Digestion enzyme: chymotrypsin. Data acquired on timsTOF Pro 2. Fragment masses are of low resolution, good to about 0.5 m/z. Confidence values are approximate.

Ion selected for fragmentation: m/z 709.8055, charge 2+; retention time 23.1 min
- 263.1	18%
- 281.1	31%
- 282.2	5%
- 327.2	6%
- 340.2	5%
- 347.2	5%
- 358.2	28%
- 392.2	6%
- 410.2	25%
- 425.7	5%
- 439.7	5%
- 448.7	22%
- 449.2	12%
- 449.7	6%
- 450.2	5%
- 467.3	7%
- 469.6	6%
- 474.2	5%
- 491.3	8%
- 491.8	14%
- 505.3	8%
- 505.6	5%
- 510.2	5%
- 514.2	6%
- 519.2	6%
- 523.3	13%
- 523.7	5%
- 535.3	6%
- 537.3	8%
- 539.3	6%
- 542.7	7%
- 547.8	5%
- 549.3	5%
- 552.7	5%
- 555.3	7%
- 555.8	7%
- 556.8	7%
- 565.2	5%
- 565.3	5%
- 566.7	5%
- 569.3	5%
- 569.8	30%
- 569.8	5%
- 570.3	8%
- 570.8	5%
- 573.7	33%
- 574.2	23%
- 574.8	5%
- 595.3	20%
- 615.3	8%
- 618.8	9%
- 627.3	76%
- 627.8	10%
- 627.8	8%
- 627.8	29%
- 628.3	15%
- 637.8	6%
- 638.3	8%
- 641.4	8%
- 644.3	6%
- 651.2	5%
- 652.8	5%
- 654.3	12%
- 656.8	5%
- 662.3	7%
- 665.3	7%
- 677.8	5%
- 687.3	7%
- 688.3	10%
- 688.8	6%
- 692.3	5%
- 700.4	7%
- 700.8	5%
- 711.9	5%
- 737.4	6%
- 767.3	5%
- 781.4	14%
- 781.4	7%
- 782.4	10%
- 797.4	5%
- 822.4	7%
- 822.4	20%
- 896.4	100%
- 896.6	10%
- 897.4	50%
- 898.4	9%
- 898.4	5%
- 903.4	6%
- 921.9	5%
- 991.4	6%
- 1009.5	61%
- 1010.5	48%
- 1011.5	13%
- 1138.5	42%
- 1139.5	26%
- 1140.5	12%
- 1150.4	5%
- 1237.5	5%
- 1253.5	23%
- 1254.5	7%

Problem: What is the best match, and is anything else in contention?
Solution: LESHQDADIEDF
ID confidence: confident

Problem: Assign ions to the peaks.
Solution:
263.1 → y2-H2O
281.1 → y2
392.2 → y3-H2O
410.2 → y3
448.7 → b8²⁺
449.2 → b4-H2O
467.3 → b4
505.3 → y4-H2O or b9²⁺
523.3 → y4
569.8 → b10²⁺
595.3 → b5
627.3 → b11²⁺
638.3 → y5
692.3 → b6-H2O
781.4 → b7
896.4 → b8
991.4 → b9-H2O
1009.5 → b9
1010.5 → b9 13C
1138.5 → b10
1139.5 → b10 13C
1253.5 → b11
1254.5 → b11 13C

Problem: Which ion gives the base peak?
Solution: m/z 896.4 represents b8, namely the first 8 residues (LESHQDAD), charge 1+.

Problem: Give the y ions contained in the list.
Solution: y2, y3, y4 and y5.

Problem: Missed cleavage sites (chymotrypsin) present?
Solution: Cleavage did not occur after L1; the total is 1.